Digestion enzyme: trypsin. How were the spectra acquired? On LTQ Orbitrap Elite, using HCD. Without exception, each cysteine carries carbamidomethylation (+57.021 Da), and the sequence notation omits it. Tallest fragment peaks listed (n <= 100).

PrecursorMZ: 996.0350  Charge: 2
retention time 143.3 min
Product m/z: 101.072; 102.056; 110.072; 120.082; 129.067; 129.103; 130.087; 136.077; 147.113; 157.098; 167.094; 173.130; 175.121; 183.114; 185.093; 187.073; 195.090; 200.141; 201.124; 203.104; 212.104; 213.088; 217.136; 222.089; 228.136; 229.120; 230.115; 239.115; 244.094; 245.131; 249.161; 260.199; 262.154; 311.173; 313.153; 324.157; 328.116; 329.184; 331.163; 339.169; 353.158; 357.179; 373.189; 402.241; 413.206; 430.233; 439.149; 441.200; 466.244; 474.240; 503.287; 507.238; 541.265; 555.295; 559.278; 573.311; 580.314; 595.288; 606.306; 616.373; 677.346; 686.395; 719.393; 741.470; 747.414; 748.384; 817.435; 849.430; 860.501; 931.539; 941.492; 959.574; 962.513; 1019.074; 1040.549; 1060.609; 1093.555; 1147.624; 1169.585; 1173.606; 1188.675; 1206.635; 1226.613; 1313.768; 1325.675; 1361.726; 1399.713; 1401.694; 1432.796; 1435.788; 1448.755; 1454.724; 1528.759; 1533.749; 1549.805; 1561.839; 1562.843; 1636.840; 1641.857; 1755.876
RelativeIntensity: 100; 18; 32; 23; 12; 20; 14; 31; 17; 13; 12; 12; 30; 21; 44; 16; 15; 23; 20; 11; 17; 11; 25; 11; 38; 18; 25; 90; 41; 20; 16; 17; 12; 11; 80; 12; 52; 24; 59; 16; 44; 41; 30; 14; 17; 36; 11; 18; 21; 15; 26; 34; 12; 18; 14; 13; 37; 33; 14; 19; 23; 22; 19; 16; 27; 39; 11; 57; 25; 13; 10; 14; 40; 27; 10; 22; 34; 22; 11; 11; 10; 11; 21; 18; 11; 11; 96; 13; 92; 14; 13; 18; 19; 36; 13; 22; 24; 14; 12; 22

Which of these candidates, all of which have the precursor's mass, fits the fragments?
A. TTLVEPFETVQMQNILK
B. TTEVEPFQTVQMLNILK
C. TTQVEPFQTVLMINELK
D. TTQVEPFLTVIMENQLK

C, which is TTQVEPFQTVLMINELK.

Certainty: 0.99
Fragment assignments: imm. Q at 101.072; imm. E at 102.056; imm. F at 120.082; y1-H2O at 129.103; y1-NH3 at 130.087; y1 at 147.113; b2-H2O at 185.093; b2 at 203.104; y2 at 260.199; internal-TQV-H2O at 311.173; b3-H2O at 313.153; internal-TQV at 329.184; b3 at 331.163; internal-QVE-H2O at 339.169; internal-QVE at 357.179; internal-PFQ at 373.189; a4 at 402.241; b4-NH3 at 413.206; b4 at 430.233; internal-PFQT at 474.240; y4 at 503.287; b5-H2O at 541.265; b5 at 559.278; internal-PFQTV at 573.311; y5 at 616.373; internal-PFQTVL at 686.395; y6 at 747.414; y7 at 860.501; y8 at 959.574; y9 at 1060.609; y10 at 1188.675; y12 at 1432.796; y13 at 1561.839; y13 13C at 1562.843